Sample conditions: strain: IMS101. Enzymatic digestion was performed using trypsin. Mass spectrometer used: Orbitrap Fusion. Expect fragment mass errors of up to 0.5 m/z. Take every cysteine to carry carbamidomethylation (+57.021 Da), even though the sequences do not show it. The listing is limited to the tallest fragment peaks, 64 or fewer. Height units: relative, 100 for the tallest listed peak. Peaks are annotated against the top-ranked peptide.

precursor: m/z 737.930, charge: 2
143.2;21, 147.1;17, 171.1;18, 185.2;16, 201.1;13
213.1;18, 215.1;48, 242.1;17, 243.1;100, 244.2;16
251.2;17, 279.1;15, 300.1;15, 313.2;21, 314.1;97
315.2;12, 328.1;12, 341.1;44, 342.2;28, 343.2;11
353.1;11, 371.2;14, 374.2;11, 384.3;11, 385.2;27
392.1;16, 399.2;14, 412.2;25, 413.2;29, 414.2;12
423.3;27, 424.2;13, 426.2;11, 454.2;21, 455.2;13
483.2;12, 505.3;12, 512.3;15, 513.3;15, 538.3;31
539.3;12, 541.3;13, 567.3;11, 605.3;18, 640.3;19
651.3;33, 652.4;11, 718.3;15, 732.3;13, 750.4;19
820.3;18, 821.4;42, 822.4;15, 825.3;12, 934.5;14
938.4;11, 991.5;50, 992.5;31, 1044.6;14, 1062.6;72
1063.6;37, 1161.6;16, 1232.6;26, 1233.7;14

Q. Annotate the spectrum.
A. 147.1 y_1 +K; 423.3 y_3 +YL; 538.3 y_4 +D; 651.3 y_5 +L; 750.4 y_6 +V; 821.4 y_7 +A; 934.5 y_8 +L; 991.5 y_9 +G; 1062.6 y_10 +A; 1161.6 y_11 +V; 1232.6 y_12 +A; 243.1 b_2 +IE; 314.1 b_3 +A; 413.2 b_4 +V; 541.3 b_6 +AG; 242.1 y_2-H2O; 732.3 y_6-H2O; 1044.6 y_10-H2O; 215.1 a_2; 385.2 a_4; 513.3 a_6; 539.3 y_4 M+1; 652.4 y_5 M+1; 822.4 y_7 M+1; 992.5 y_9 M+1; 1063.6 y_10 M+1; 1233.7 y_12 M+1

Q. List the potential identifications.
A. IEAVAGLAVLDYLK - almost certain

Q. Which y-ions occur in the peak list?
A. y1, y3, y4, y5, y6, y7, y8, y9, y10, y11 and y12.